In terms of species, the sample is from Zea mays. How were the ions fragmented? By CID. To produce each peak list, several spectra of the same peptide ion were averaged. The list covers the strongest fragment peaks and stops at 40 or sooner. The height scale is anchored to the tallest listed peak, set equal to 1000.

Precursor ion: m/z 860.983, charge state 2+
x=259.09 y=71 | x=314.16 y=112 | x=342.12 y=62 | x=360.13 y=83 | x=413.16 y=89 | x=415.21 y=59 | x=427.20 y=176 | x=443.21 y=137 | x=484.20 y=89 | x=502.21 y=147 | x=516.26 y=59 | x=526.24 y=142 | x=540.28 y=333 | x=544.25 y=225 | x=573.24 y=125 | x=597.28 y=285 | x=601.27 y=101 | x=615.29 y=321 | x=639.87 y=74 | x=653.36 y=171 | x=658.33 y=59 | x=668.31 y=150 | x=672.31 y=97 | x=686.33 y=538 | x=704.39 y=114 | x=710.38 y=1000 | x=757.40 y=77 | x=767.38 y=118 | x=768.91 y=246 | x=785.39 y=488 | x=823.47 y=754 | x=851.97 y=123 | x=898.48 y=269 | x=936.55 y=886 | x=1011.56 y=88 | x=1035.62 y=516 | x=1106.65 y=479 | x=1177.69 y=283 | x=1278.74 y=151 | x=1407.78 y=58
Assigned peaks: 427.20 -> y3; 540.28 -> y4; 653.36 -> y5; 710.38 -> y6; 823.47 -> y7; 936.55 -> y8; 1035.62 -> y9; 1106.65 -> y10; 1177.69 -> y11; 1278.74 -> y12; 639.87 -> y12 2+; 1407.78 -> y13; 704.39 -> y13 2+; 768.91 -> y14 2+; 314.16 -> b3; 443.21 -> b4; 544.25 -> b5; 615.29 -> b6; 686.33 -> b7; 785.39 -> b8; 898.48 -> b9; 1011.56 -> b10; 526.24 -> b5-H2O; 597.28 -> b6-H2O; 668.31 -> b7-H2O; 767.38 -> b8-H2O; 415.21 -> a4; 516.26 -> a5; 658.33 -> a7; 757.40 -> a8; 851.97 -> parent-H2O 2+; 259.09 -> EE internal; 342.12 -> EET-H2O internal; 360.13 -> EET internal
Candidate sequences:
1. AIEETAAVILGILHDR (confidence 99%)
Mods: none; Formula: C76H129N21O24; Monoisotopic mass: 1719.9519 Da; Explained intensity: 93%; Backbone bonds with an ion: 12 of 15; Protein: Pyruvate, phosphate dikinase regulatory protein, chloroplastic (PDRP1, Q195N6); Protein's organism: Zea mays; Order taken from the database: A1-I2, H14-R16